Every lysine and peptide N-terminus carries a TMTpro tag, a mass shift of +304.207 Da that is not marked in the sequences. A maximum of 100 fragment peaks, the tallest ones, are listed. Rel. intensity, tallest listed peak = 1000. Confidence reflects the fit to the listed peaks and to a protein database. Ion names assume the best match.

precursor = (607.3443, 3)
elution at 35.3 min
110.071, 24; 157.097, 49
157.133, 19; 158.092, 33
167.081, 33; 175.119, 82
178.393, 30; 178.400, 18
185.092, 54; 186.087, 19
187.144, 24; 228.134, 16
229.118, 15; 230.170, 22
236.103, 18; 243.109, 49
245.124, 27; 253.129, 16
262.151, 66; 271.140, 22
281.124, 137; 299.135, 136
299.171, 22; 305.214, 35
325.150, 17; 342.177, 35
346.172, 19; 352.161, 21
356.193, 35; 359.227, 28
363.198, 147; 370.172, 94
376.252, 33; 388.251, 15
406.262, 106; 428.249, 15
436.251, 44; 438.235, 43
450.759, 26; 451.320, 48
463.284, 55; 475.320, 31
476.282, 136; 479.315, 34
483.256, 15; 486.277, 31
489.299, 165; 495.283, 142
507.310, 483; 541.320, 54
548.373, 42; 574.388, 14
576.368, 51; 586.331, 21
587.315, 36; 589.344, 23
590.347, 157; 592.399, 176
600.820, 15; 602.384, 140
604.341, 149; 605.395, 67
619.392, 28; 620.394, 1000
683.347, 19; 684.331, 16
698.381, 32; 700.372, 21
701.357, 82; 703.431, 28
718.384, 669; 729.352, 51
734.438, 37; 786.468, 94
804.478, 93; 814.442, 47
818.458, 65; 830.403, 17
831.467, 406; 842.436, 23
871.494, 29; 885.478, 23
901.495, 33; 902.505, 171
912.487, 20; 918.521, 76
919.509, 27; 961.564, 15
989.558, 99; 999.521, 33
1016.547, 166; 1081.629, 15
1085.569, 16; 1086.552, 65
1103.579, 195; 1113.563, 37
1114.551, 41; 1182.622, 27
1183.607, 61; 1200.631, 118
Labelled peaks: b3 (620.39); y6 (718.38); b2 (507.31); y7 (831.47); y10 (1103.58); a3 (592.40); y8 (902.51); y9 (1016.55); b2-H2O (489.30); y5 (604.34); y3 (363.20); b3-H2O (602.38); internal PSN-H2O (281.12); internal PSN (299.14); y4 (476.28); y11 (1200.63); b1 (406.26); b7 (989.56); b5-H2O (786.47); internal PSNA (370.17); b5 (804.48); y6-NH3 (701.36); y1 (175.12); b6 (918.52); y2 (262.15); y10-NH3 (1086.55); y11-NH3 (1183.61); internal PS (185.09); internal PS-CO (157.10); internal NQ (243.11); y7-NH3 (814.44); y5-NH3 (587.32); internal LNQ (356.19); tag ion (305.21); a2 (479.32); b6-NH3 (901.50); y9-NH3 (999.52); internal PS-H2O (167.08); y1-NH3 (158.09); y11-H2O (1182.62); y2-NH3 (245.12); y8-NH3 (885.48); internal NAL (299.17); y6-H2O (700.37); y5-H2O (586.33); y3-NH3 (346.17); internal NA (186.09); y10-H2O (1085.57); internal LN (228.13); a7 (961.56); internal PSNAL (483.26); y11++ (600.82)
Leading candidate: TTLPSNALNQLTSR 99%
Chemical formula: C71[13C]7H135N21[15N]2O26; Theoretical neutral mass: 1819.0124 Da; Error: -0.7 ppm; Share of listed intensity explained: 78%; Bond coverage: 13 of 13; From protein: Acetolactate synthase catalytic subunit, mitochondrial (ILV2, P07342); Residues: 266-279; Taxon: Saccharomyces cerevisiae; Residues the ladder does not order: none

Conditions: Origin (species): Saccharomyces cerevisiae. The study profiles proteome and phosphoproteome changes during S-phase progression and mitotic arrest in budding yeast. Triplicate cultures were synchronized in G1 with alpha factor and released into fresh medium (harvested at 30 and 40 min, early and late S-phase) or into nocodazole (harvested at 90 min, mitotic arrest). Samples were multiplexed with TMT isobaric tags. Sample details: strain: W303; material: cells; genotype: wild type; medium: YEPD (yeast extract, peptone, glucose); method: TMT isobaric labelling. Proteins were subjected to digestion with trypsin. MS2 fragmentation method: HCD.